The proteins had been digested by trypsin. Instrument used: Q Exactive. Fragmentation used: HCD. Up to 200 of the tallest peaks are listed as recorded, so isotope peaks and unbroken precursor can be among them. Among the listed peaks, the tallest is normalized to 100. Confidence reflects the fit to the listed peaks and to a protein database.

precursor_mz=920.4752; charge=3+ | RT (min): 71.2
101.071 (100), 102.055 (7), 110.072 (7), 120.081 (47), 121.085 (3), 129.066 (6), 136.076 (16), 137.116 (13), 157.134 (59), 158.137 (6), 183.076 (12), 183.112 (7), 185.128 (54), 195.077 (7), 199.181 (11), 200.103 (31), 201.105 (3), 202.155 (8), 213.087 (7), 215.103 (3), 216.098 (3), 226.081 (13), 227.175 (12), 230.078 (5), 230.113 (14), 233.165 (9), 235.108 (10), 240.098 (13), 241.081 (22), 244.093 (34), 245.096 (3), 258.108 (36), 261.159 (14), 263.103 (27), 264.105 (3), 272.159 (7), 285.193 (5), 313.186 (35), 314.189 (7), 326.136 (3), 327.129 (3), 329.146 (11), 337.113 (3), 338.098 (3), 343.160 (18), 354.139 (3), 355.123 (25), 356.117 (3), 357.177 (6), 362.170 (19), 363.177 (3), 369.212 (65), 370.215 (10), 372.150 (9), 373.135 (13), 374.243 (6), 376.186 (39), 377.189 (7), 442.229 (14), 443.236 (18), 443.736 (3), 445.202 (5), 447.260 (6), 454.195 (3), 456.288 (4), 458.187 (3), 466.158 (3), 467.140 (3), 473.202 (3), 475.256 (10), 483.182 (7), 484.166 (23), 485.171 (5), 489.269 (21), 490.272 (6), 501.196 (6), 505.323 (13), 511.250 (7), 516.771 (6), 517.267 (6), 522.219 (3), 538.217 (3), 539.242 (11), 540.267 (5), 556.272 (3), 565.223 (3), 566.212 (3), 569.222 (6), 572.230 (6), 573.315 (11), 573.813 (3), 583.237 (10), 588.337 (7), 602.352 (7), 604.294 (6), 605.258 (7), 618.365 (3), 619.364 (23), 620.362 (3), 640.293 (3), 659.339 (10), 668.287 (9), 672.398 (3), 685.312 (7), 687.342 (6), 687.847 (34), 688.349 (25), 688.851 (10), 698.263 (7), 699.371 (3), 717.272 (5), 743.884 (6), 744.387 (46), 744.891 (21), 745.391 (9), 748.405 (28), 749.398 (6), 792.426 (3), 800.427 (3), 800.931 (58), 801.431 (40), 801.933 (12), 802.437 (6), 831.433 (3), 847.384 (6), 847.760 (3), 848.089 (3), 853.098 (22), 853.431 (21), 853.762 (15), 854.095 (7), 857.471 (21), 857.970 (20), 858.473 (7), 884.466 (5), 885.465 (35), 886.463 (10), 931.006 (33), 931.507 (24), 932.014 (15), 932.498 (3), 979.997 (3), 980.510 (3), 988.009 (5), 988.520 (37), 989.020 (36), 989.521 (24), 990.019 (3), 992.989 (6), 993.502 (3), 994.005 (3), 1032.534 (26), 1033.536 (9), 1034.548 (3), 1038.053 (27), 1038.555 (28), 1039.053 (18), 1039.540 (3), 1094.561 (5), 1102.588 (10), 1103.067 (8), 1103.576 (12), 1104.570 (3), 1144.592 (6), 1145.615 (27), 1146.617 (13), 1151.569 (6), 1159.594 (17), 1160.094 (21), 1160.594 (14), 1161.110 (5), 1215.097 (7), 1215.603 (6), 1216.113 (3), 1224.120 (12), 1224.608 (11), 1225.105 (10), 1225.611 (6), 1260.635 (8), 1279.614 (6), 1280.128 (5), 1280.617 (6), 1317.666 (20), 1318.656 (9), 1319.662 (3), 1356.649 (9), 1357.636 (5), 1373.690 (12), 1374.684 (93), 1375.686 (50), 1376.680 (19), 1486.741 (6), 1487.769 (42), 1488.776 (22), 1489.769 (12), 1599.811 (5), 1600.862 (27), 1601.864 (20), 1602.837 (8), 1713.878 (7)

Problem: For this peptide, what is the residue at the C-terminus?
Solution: Arginine, symbol R.

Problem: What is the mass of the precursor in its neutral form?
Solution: First m/z − 1.00728, then × 3: 2758.404 Da.

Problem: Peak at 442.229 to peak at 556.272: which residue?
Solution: They sit 114.043 apart, and that matches asparagine (N) (residue mass 114.043).

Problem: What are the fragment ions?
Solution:
y2 +SR(+10): 272.16
y3 +P: 369.21
y4 +K(+8): 505.32
y5 +N: 619.36
y6 +E: 748.41
y7 +H: 885.47
y7^2: 443.24
y8 +F: 1032.53
y8^2: 516.77
y9 +L: 1145.62
y9^2: 573.32
y10 +D: 1260.64
y11 +G: 1317.67
y11^2: 659.34
y12 +G: 1374.68
y12^2: 687.85
y13 +L: 1487.77
y13^2: 744.39
y14 +L: 1600.86
y14^2: 800.93
y15^2 +I: 857.47
y16^2 +F: 931.01
y17^2 +D: 988.52
y18^2 +V: 1038.05
y20^2 +NE: 1159.59
y21^2 +E: 1224.12
b2 +LA: 185.13
b3 +Q: 313.19
b4 +E: 442.23
b5 +N: 556.27
b6 +E: 685.31
b5-NH3: 539.24
b6-NH3: 668.29
a2: 157.13
a3: 285.19
IL-CO internal: 199.18
AQ internal: 200.10
VD internal: 215.10
EN-CO internal: 216.10
EN-H2O internal: 226.08
IL internal: 227.18
GGD internal: 230.08
QE-CO internal: 230.11
FI-CO internal: 233.17
DF-CO internal: 235.11
QE-H2O internal: 240.10
EN internal: 244.09
QE internal: 258.11
FI internal: 261.16
DF internal: 263.10
AQE internal: 329.15
NEV internal: 343.16
QEN-H2O internal: 354.14
ENE-H2O internal: 355.12
VDF internal: 362.17
QEN internal: 372.15
ENE internal: 373.14
FIL internal: 374.24
DFI internal: 376.19
NEVD internal: 458.19
VDFI internal: 475.26
DFIL internal: 489.27
QENE internal: 501.20
imm(Q): 101.07
imm(E): 102.06
imm(H): 110.07
imm(F): 120.08
imm(F)+i: 121.09
a2+i: 158.14
AQ internal+i: 201.11
EN internal+i: 245.10
DF internal+i: 264.11
b3+i: 314.19
VDF internal+i: 363.18
y3+i: 370.22
DFI internal+i: 377.19
y7^2+i: 443.74
DFIL internal+i: 490.27
y9^2+i: 573.81
y5+i: 620.36
y12^2+i: 688.35
y12^2+2i: 688.85
y13^2+i: 744.89
y13^2+2i: 745.39
y14^2+i: 801.43
y14^2+2i: 801.93
y14^2+3i: 802.44
y15^2+i: 857.97
y15^2+2i: 858.47
y7+i: 886.46
y16^2+i: 931.51
y16^2+2i: 932.01
y17^2+i: 989.02
y17^2+2i: 989.52
y17^2+3i: 990.02
y8+i: 1033.54
y8+2i: 1034.55
y18^2+i: 1038.56
y18^2+2i: 1039.05
y9+i: 1146.62
y20^2+i: 1160.09
y20^2+2i: 1160.59
y12+i: 1375.69
y12+2i: 1376.68
y13+i: 1488.78
y13+2i: 1489.77
y14+i: 1601.86

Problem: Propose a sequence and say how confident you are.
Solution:
#1 LAQENEVDFILLGGDLFHENK(+8)PSR(+10) [99%]

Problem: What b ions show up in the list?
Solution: b2, b3, b4, b5 and b6.

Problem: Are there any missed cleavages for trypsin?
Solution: No, none.